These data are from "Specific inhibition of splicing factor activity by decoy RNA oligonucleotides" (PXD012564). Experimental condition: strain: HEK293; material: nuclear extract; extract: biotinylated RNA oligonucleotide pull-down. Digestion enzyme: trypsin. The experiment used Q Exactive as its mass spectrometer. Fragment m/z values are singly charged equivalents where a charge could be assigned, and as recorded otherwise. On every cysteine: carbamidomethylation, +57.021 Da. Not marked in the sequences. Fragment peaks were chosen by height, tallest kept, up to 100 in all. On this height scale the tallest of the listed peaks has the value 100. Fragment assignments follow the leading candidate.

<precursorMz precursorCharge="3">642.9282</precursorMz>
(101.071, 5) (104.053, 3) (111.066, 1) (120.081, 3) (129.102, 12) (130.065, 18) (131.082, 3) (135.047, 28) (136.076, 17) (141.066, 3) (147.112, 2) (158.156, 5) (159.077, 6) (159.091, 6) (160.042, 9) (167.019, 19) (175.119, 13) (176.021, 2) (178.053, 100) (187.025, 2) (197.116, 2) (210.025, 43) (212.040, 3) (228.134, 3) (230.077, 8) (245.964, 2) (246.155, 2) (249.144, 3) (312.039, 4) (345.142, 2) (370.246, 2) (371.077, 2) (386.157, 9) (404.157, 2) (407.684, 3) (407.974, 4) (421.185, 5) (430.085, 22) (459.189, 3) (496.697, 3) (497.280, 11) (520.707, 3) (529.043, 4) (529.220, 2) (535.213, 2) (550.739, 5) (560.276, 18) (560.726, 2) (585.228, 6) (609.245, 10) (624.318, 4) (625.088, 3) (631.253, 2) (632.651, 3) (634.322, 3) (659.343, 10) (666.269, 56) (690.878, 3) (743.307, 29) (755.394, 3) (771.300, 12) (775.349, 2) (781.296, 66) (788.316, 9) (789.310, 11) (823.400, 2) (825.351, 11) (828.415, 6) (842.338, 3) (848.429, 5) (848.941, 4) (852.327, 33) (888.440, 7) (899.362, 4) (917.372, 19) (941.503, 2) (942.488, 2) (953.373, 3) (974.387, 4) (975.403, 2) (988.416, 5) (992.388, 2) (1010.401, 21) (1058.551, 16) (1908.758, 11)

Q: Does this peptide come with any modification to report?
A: None to report.

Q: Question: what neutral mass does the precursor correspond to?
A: Subtract 1.00728 from the m/z and multiply the result by 3: 1925.763 Da.

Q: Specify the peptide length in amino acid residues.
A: Residue count: 17.

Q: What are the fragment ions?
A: 101.07 imm. Q, 104.05 imm. M, 159.09 imm. W, 175.12 y1+, 230.08 internal DGG, 386.16 b6-H2O++, 404.16 y3-NH3+, 421.19 y3+, 459.19 b7++, 496.70 y10-H2O++, 529.22 b9-H2O++, 560.73 y11-H2O++, 585.23 b5-H2O+, 609.25 y5+, 631.25 b11++, 666.27 y6+, 771.30 b6-H2O+, 781.30 y7+, 789.31 b6+, 852.33 y8+, 899.36 y16++, 917.37 b7+, 953.37 y9+, 974.39 b8+, 992.39 y10-H2O+, 1010.40 y10+

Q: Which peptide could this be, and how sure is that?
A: {"EDDRSWQGTADGGMMDR": "confident, 99%"}